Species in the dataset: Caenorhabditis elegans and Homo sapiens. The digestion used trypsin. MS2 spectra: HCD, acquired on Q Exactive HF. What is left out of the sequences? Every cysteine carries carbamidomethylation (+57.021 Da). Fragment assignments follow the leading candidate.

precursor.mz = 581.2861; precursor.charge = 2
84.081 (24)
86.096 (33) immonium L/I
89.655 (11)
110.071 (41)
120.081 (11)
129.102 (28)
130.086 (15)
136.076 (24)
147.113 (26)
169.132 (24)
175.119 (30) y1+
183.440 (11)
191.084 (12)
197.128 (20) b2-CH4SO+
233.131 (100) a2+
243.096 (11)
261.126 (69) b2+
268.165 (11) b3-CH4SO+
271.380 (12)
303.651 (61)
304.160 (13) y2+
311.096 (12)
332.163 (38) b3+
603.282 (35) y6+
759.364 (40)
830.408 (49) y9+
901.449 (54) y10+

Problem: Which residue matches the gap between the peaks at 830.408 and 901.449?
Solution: Here the gap is 71.041, a match for alanine (A) with its residue mass of 71.037.

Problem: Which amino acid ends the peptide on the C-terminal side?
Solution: R, arginine.

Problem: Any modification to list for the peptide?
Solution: Yes, report oxidation on M1.

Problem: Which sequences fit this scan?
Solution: M(ox)LAAGVGGQGER (high)